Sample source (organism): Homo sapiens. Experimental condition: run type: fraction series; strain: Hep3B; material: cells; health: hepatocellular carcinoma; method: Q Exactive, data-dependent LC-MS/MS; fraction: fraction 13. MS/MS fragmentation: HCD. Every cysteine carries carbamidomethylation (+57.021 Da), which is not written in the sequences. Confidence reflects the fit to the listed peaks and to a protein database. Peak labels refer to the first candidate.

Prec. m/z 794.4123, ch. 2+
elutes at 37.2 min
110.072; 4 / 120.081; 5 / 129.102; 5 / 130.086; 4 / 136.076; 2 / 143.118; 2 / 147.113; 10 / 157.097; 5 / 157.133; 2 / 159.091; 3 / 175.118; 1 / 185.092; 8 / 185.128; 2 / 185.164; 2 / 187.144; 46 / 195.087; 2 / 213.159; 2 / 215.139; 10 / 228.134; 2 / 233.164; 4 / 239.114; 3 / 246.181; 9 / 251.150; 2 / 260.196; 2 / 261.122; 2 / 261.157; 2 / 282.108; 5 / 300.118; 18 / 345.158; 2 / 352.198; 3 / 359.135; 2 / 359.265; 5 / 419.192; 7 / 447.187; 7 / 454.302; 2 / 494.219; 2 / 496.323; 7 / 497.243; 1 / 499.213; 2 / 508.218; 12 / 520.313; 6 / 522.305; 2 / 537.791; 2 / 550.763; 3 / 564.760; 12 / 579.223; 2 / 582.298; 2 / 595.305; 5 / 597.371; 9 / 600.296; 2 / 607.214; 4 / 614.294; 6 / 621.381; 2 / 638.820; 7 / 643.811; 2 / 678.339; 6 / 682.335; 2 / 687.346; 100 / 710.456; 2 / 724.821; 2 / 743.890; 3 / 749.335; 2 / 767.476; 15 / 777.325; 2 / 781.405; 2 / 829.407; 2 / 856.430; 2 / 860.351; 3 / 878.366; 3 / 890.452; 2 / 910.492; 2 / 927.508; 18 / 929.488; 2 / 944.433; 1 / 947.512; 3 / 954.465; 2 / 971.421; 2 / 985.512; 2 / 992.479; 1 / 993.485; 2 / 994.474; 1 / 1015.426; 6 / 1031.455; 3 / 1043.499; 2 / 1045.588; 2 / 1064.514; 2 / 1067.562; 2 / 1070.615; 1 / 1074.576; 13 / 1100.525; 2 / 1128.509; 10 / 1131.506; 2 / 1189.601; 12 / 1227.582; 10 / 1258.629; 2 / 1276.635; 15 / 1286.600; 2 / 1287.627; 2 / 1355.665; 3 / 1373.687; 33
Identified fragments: 147.11: y1 +K, 246.18: y2 +V, 359.27: y3 +L, 496.32: y4 +H, 597.37: y5 +T, 710.46: y6 +L, 767.48: y7 +G, 927.51: y8 +C, 1074.58: y9 +F, 537.79: y9²⁺, 1189.60: y10 +D, 595.31: y10²⁺, 1276.64: y11 +S, 638.82: y11²⁺, 1373.69: y12 +P, 687.35: y12²⁺, 743.89: y13²⁺ +L, 215.14: b2 +TL, 878.37: b8, 129.10: y1-H2O, 130.09: y1-NH3, 1258.63: y11-H2O, 1355.67: y12-H2O, 678.34: y12-H2O²⁺, 187.14: a2, 157.10: int PS-CO, 185.09: int PS, 185.16: int LV-CO, 213.16: int LV, 239.11: int TH, 251.15: int HL, 282.11: int PSD-H2O, 300.12: int PSD, 352.20: int LTH, 447.19: int PSDF, 607.21: int PSDFC, 110.07: imm(H), 120.08: imm(F)
Best match: TLPSDFCGLTHLVK [99%]
PTMs: only the fixed ones
Molecular formula: C71H114N18O21S
Precursor error: -1.6 ppm
Organism: Homo sapiens